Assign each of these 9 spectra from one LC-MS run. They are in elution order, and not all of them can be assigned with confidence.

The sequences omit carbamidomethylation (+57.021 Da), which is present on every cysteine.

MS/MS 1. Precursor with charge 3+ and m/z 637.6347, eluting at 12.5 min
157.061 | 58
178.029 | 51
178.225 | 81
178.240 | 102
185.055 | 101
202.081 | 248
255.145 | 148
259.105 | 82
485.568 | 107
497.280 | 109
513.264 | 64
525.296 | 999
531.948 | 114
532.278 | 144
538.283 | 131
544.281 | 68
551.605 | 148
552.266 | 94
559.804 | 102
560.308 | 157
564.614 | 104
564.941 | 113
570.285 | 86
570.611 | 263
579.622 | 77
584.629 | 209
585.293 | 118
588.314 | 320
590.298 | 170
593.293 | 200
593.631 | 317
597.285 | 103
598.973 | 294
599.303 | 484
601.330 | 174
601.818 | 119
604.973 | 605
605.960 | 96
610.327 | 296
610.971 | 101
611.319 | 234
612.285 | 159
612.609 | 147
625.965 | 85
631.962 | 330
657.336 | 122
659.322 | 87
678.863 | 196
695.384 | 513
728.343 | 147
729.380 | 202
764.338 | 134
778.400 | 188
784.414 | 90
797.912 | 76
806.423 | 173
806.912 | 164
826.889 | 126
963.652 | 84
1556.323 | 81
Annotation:
497.280 → y4
695.384 → y6 +PT
525.296 → y9²⁺ +PTR
659.322 → y11²⁺ +TS(ph)
826.889 → y14²⁺ +PTH
551.605 → y14³⁺
570.611 → y15³⁺ +G
202.081 → b2 +SN
259.105 → b3 +G
255.145 → y2-NH3
559.804 → y10-H3PO4²⁺
610.327 → y11-H3PO4²⁺
678.863 → y12-H3PO4²⁺
729.380 → y13-H3PO4²⁺
806.423 → y15-H3PO4²⁺
185.055 → b2-NH3
764.338 → b8-H3PO4
604.973 → prec-H3PO4³⁺
631.962 → prec-NH3³⁺
First choice: SNGPTHTS(ph)PTRPTPQPR
Confidence: good, 95%
Formula: C76H124N27O29P; Calculated monoisotopic mass: 1909.8796 Da; Error: +1.4 ppm; Intensity explained: 45%; Source protein: Palmdelphin (Palmd, Q9JHU2); Protein positions: 314-330; Neutral mass: 1909.882 Da; Residues the ladder does not order: S1-N2, P4-H6, T7-S8, P9-R11, P12-T13, P14-R17

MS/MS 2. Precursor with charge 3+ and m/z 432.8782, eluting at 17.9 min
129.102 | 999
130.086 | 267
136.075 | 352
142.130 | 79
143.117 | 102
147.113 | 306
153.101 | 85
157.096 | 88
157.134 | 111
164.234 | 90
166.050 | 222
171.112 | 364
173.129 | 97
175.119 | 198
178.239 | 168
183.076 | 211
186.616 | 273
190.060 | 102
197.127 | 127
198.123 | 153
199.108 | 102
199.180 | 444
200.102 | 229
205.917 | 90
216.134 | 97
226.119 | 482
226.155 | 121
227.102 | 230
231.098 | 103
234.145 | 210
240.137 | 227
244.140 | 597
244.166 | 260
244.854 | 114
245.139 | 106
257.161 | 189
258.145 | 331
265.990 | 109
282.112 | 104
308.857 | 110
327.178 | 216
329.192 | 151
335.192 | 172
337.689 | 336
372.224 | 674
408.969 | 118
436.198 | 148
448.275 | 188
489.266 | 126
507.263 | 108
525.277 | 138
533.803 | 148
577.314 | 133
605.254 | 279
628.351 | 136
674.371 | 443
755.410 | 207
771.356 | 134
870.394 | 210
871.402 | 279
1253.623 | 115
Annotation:
147.113 → y1 +K
234.145 → y2 +S
335.192 → y3 +T
448.275 → y4 +L
577.314 → y5 +E
674.371 → y6 +P
337.689 → y6²⁺
244.140 → b2 +RS
129.102 → y1-H2O
130.086 → y1-NH3
216.134 → y2-H2O
327.178 → b3-H3PO4
525.277 → b5-H3PO4
First choice: RST(ph)PTPELTSK
Confidence: good, 85%
Other candidates: RSTPT(ph)PELTSK [speculative, 10%]
Positional isomers that this scan does not fully resolve.
Formula: C51H90N15O22P; Calculated monoisotopic mass: 1295.6122 Da; Error: +0.4 ppm; Intensity explained: 31%; Source protein: SH3-containing GRB2-like protein 3-interacting protein 1 (Sgip1, Q8VD37); Protein positions: 178-188; Neutral mass: 1295.613 Da; Residues the ladder does not order: R1-S2, T3-T5

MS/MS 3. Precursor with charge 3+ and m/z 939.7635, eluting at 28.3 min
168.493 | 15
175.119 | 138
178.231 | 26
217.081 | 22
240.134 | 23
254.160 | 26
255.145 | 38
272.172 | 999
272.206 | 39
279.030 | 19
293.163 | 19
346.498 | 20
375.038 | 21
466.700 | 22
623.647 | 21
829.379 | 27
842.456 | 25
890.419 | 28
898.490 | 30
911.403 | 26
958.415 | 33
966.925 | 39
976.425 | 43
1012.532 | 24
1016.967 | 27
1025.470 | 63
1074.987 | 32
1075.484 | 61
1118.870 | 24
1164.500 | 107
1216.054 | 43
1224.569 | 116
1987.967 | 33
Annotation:
175.119 → y1 +R
272.172 → y2 +P
898.490 → y8
217.081 → b2 +SE
829.379 → b8
958.415 → b9 +E
1216.054 → b22²⁺
254.160 → y2-H2O
255.145 → y2-NH3
1164.500 → b11-H3PO4
911.403 → b17-H3PO4²⁺
1025.470 → b19-H3PO4²⁺
1074.987 → b20-H3PO4²⁺
1224.569 → b23-H3PO4²⁺
1075.484 → b20-H3PO4²⁺ isotope
First choice: SESGTNPREHS(ph)PSESEKEVVIADPR
Confidence: tentative, 60%
Other candidates: SESGTNPREHSPSES(ph)EKEVVIADPR [speculative, 15%]; SESGTNPREHSPS(ph)ESEKEVVIADPR [speculative, 10%]
Positional isomers that this scan does not fully resolve.
Source protein: Transcriptional repressor NF-X1 (Nfx1, B1AY10); Protein positions: 137-161; Neutral mass: 2816.269 Da

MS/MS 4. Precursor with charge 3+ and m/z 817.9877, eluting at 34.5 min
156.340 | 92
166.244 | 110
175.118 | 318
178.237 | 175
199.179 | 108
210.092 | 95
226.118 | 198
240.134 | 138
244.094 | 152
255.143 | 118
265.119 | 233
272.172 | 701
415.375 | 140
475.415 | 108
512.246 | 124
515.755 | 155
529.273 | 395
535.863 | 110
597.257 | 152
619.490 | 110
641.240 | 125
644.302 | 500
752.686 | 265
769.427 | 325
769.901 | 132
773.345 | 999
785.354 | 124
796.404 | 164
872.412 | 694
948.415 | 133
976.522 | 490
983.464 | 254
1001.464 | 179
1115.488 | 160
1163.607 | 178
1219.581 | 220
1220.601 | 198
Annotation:
175.118 → y1 +R
272.172 → y2 +P
529.273 → y4 +QE
644.302 → y5 +D
773.345 → y6 +E
872.412 → y7 +V
1001.464 → y8 +E
1115.488 → y9 +N
255.143 → y2-NH3
512.246 → y4-NH3
265.119 → a2
244.094 → int(EN)
First choice: YEKEFGDGS(ph)DENEVEDQEPR
Confidence: good, 90%
Formula: C98H143N26O46P; Calculated monoisotopic mass: 2450.9387 Da; Error: +1.0 ppm; Intensity explained: 52%; Source protein: DnaJ homolog subfamily C member 21 (Dnajc21, E9Q8D0); Protein positions: 275-294; Neutral mass: 2450.941 Da; Residues the ladder does not order: Y1-E11, Q17-E18

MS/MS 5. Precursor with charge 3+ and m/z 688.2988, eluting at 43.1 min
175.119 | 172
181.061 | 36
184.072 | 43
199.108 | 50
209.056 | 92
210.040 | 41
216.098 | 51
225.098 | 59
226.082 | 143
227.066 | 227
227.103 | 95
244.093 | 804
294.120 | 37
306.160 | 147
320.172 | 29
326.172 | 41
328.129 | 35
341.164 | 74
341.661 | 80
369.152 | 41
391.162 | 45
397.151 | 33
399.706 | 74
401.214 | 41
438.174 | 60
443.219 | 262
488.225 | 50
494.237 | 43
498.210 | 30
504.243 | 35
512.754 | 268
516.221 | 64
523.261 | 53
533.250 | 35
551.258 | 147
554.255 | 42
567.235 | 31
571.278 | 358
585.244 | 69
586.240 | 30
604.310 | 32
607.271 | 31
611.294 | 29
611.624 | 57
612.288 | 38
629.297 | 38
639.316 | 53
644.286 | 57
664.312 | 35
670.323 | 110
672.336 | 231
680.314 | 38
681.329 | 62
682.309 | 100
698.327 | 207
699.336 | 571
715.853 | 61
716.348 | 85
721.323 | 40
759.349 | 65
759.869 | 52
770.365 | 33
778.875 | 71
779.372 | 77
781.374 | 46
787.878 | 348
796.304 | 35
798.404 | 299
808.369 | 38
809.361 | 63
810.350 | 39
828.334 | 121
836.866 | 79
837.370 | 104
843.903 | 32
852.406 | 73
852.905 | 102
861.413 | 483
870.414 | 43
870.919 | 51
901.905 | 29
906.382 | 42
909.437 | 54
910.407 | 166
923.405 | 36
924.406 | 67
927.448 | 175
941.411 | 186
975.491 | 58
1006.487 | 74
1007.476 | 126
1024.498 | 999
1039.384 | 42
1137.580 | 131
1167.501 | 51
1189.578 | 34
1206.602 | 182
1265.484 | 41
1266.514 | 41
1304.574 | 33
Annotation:
175.119 → y1 +R
306.160 → y2 +M
443.219 → y3 +H
571.278 → y4 +Q
699.336 → y5 +Q
798.404 → y6 +V
399.706 → y6²⁺
927.448 → y7 +E
1024.498 → y8 +P
512.754 → y8²⁺
1137.580 → y9 +L
1304.574 → y10 +S(ph)
721.323 → y11²⁺ +H
836.866 → y14²⁺ +GSS
910.407 → y15²⁺ +F
607.271 → y15³⁺
244.093 → b2 +DQ
391.162 → b3 +F
1039.384 → b9
1265.484 → b11 +PE
554.255 → y4-NH3
682.309 → y5-NH3
341.661 → y5-NH3²⁺
781.374 → y6-NH3
909.437 → y7-H2O
1006.487 → y8-H2O
1007.476 → y8-NH3
504.243 → y8-NH3²⁺
1206.602 → y10-H3PO4
644.286 → y10-NH3²⁺
672.336 → y11-H3PO4²⁺
715.853 → y12-H3PO4²⁺
787.878 → y14-H3PO4²⁺
861.413 → y15-H3PO4²⁺
226.082 → b2-H2O
227.066 → b2-NH3
828.334 → b8-H3PO4
941.411 → b9-H3PO4
1167.501 → b11-H3PO4
216.098 → a2
199.108 → int(PE-CO)
225.098 → int(SH)
227.103 → int(PE)
326.172 → int(PEV)
369.152 → int(GSSH)
716.348 → y12-H3PO4²⁺ isotope
837.370 → y14²⁺ isotope
First choice: DQFGSSHS(ph)LPEVQQHMR
Confidence: firm, 99%
Formula: C83H128N27O31PS; Calculated monoisotopic mass: 2061.8728 Da; Error: +0.9 ppm; Intensity explained: 73%; Source protein: Protein piccolo (Pclo, Q9QYX7); Protein positions: 4318-4334; Neutral mass: 2061.875 Da; Residues the ladder does not order: D1-Q2, G4-S6

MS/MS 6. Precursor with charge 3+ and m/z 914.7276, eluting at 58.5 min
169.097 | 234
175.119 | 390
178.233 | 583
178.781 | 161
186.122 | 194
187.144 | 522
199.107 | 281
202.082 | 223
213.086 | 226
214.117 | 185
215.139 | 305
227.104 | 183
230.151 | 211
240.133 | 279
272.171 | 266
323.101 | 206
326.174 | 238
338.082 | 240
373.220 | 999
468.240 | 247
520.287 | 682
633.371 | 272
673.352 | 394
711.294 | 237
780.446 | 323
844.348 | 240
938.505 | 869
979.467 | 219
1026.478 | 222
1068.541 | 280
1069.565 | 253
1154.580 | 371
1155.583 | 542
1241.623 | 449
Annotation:
175.119 → y1 +R
373.220 → y3 +PT
520.287 → y4 +F
633.371 → y5 +I
780.446 → y6 +F
938.505 → y8 +GT
1154.580 → y10 +SE
1241.623 → y11 +S
844.348 → b8-NH3
First choice: QGSRESTDGS(ph)TNSNSSEGTFIFPTR
Confidence: speculative, 20%
Other candidates: QGSRESTDGSTNS(ph)NSSEGTFIFPTR [speculative, 20%]; QGSRESTDGST(ph)NSNSSEGTFIFPTR [speculative, 10%]; QGSRESTDGSTNSNS(ph)SEGTFIFPTR [speculative, 10%]
Positional isomers that this scan does not fully resolve.
Neutral mass: 2741.161 Da

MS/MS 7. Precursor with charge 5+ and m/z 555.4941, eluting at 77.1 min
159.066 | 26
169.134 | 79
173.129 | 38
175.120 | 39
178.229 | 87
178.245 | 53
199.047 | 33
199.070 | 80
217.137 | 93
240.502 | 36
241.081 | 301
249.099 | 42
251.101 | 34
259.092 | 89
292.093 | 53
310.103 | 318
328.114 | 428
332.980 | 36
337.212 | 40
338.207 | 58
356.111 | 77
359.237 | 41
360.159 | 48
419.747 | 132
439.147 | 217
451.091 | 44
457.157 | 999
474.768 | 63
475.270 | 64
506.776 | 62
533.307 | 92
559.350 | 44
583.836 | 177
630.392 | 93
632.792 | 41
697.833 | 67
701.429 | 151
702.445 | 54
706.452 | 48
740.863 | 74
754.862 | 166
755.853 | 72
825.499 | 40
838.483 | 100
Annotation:
175.120 → y1 +R
359.237 → y3 +AL
559.350 → y5 +LS
630.392 → y6 +A
701.429 → y7 +A
838.483 → y8 +H
419.747 → y8²⁺
533.307 → y10²⁺ +VQ
583.836 → y11²⁺ +T
360.159 → b3 +LMD
697.833 → b12²⁺
754.862 → b13²⁺ +N
474.768 → y9-H2O²⁺
475.270 → y9-NH3²⁺
217.137 → a2
First choice: LMDLLDRHVEDGNVTVQHAALSALR
Confidence: good, 90%
Formula: C118H197N37O38S; Calculated monoisotopic mass: 2772.4341 Da; Error: +0.0 ppm; Intensity explained: 28%; Neutral mass: 2772.434 Da; Residues the ladder does not order: L1-D3, L4-G12, V16-Q17, L21-S22, A23-L24

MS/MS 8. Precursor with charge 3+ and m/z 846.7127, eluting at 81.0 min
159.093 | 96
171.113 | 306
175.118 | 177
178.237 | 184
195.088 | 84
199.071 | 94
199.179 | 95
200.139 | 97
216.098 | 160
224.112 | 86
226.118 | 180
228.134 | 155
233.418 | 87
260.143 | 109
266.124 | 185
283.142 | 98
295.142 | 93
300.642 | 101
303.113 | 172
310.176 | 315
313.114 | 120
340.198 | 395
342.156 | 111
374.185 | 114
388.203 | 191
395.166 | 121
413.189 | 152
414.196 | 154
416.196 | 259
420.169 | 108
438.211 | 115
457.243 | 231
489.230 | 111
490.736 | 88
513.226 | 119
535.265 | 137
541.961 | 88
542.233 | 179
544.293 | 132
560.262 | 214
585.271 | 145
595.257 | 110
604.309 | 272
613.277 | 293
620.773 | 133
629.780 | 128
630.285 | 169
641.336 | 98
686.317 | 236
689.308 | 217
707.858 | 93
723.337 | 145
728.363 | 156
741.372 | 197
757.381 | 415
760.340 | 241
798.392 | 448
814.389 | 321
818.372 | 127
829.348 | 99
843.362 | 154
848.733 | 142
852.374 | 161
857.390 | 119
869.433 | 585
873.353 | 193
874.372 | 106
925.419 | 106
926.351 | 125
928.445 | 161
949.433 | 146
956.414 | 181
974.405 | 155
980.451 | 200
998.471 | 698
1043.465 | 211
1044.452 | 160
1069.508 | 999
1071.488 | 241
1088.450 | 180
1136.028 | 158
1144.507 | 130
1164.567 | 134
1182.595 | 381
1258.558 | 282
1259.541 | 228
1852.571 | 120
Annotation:
310.176 → y2 +YK
457.243 → y3 +F
604.309 → y4 +F
741.372 → y5 +H
798.392 → y6 +G
869.433 → y7 +A
998.471 → y8 +E
1069.508 → y9 +A
535.265 → y9²⁺
1182.595 → y10 +L
171.113 → b2 +GI
228.134 → b3 +G
416.196 → b5 +GM
544.293 → b6 +K
641.336 → b7 +P
980.451 → y8-H2O
490.736 → y8-H2O²⁺
1164.567 → y10-H2O
928.445 → b10-H3PO4
1043.465 → b11-H3PO4
1144.507 → b12-H3PO4
1258.558 → b13-H3PO4
629.780 → b13-H3PO4²⁺
686.317 → b14-H3PO4²⁺
200.139 → a3
388.203 → a5
195.088 → int(GH)
216.098 → int(TN)
260.143 → int(MK)
266.124 → int(AGH)
295.142 → int(FF)
342.156 → int(GHF)
374.185 → int(GGMK)
395.166 → int(EAGH)
413.189 → int(AGHF)
630.285 → b13-H3PO4²⁺ isotope
First choice: GIGGMKPSMS(ph)DTNLAEAGHFFYK
Confidence: fair, 65%
Other candidates: GIGGMKPS(ph)MSDTNLAEAGHFFYK [speculative, 25%]; GIGGMKPSMSDT(ph)NLAEAGHFFYK [speculative, 5%]
Positional isomers that this scan does not fully resolve.
Source protein: Protein piccolo (Pclo, Q9QYX7); Protein positions: 2915-2937; Neutral mass: 2537.116 Da

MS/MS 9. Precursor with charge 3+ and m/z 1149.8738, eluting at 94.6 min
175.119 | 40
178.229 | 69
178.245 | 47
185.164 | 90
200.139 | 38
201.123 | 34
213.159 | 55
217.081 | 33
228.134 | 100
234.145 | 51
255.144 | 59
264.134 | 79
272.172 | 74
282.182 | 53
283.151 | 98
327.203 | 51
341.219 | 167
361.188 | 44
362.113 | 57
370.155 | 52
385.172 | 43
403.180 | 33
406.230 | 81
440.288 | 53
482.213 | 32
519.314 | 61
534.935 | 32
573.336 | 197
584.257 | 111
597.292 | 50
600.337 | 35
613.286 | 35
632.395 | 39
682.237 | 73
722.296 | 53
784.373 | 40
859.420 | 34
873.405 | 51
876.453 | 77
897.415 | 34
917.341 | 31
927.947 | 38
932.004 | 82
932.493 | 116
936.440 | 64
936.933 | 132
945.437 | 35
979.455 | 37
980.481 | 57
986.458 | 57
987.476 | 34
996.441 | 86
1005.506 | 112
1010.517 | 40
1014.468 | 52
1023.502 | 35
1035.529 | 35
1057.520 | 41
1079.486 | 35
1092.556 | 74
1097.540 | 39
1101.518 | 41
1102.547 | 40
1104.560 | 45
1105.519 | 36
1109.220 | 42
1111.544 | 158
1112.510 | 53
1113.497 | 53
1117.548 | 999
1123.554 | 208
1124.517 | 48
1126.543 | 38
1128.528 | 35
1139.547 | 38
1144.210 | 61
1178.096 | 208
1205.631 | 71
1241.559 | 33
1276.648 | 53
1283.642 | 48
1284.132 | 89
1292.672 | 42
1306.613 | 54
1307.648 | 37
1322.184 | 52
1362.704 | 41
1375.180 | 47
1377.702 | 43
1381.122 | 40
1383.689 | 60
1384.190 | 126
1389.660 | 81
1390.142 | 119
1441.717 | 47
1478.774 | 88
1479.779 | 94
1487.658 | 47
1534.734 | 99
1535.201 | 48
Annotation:
175.119 → y1 +R
272.172 → y2 +P
573.336 → y5 +TVT
1035.529 → y9
1092.556 → y10 +G
1205.631 → y11 +I
1292.672 → y12 +S
1478.774 → y14 +SV
932.004 → y17²⁺ +RLD
1283.642 → y24²⁺
1383.689 → y26²⁺ +SL
682.237 → b5
255.144 → y2-NH3
228.134 → y4-NH3²⁺
1375.180 → y26-NH3²⁺
283.151 → b3-H3PO4
584.257 → b5-H3PO4
784.373 → b7-H3PO4
996.441 → b9-H3PO4
1487.658 → b14-H3PO4
936.440 → b17-H3PO4²⁺
1241.559 → b23-H2O²⁺
1144.210 → prec-NH3³⁺
1384.190 → y26²⁺ isotope
1479.779 → y14 isotope
First choice: RGS(ph)WDSLPDTSSTDRLDSVSIGSFLDTVTPR
Confidence: good, 90%
Formula: C143H228N41O56P; Calculated monoisotopic mass: 3446.5991 Da; Error: +0.1 ppm; Intensity explained: 26%; Source protein: Leucine rich adaptor protein 1 (Lurap1, Q9D6I9); Protein positions: 124-154; Neutral mass: 3446.600 Da; Residues the ladder does not order: R1-D5, S6-L7, P8-D14, R15-D17, S18-V19, S23-D26, T27-T29

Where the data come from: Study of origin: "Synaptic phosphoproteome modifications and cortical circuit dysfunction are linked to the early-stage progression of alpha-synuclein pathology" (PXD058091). Taxon: Mus musculus. The protease used was trypsin. These are HCD spectra acquired on Orbitrap Fusion Lumos.